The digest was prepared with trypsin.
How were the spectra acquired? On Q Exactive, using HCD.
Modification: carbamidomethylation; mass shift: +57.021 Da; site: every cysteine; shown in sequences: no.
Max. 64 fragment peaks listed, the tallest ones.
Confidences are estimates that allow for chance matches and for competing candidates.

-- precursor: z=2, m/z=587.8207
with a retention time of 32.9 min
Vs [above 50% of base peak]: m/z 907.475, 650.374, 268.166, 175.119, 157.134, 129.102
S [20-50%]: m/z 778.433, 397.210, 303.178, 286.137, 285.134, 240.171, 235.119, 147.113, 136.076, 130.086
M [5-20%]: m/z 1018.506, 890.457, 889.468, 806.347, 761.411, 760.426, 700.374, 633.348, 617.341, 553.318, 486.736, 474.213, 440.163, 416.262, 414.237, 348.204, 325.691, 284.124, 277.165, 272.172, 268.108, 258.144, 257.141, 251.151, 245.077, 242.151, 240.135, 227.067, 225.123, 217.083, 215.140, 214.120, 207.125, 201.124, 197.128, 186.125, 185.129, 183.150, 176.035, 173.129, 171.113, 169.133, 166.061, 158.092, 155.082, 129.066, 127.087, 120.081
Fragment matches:
- y1-NH3, 158.092
- y1, 175.119
- internal-PH-CO, 207.125
- internal-PH, 235.119
- a2, 240.171
- internal-IQ, 242.151
- internal-HI, 251.151
- b2, 268.166
- y4 2+, 277.165
- y2, 303.178
- y5 2+, 325.691
- internal-PHI, 348.204
- b3, 397.210
- y3, 416.262
- y4, 553.318
- y5-NH3, 633.348
- y5, 650.374
- y6-NH3, 761.411
- y6, 778.433
- y7-H2O, 889.468
- y7-NH3, 890.457
- y7, 907.475
- y8-NH3, 1018.506
Top hit: [+26.0157]-LQEQPHIQR 0.90
Bonds covered: 7 of 8
Residues the ladder does not order: L1-Q2